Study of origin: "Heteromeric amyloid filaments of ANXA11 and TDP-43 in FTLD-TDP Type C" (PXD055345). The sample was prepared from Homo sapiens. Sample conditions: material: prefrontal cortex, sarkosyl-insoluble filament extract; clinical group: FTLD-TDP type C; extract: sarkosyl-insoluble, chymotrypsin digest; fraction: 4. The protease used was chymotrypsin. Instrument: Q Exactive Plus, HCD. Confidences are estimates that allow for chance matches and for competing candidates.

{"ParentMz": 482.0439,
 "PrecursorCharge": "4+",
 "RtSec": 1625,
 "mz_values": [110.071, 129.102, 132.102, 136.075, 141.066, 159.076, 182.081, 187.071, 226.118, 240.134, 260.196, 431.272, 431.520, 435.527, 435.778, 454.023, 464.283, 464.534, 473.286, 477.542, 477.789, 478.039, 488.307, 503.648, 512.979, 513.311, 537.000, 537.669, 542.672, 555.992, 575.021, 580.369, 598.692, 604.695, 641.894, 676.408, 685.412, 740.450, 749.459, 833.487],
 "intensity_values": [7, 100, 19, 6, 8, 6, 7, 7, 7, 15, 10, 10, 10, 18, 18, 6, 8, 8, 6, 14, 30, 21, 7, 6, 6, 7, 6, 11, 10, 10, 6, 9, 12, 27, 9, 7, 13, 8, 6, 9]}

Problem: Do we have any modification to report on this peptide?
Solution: No, none to report.

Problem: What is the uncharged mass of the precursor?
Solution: Evaluating 4 × (m/z − 1.00728) gives 1924.146 Da.

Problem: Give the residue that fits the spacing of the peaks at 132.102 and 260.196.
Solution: A gap of 128.094 fits lysine (K), residue mass 128.095.

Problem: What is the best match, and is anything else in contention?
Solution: ADKKISPKRDKGLVEKL
Assignment confidence: very strong, 99%

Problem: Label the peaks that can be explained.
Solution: 132.102 (y1); 159.076 (a2); 187.071 (b2); 260.196 (y2); 435.527 (y15⁴⁺); 435.778 (y15⁴⁺ iso1); 464.283 (y16⁴⁺); 464.534 (y16⁴⁺ iso1); 477.542 (precursor-H2O⁴⁺); 477.789 (precursor-NH3⁴⁺); 478.039 (precursor-NH3⁴⁺ iso1); 488.307 (y4); 512.979 (b14³⁺); 513.311 (b14³⁺ iso1); 537.669 (y14³⁺); 555.992 (b15³⁺); 580.369 (y15³⁺); 598.692 (b16³⁺); 641.894 (y11²⁺); 676.408 (y12-H2O²⁺); 685.412 (y12²⁺); 833.487 (b15²⁺)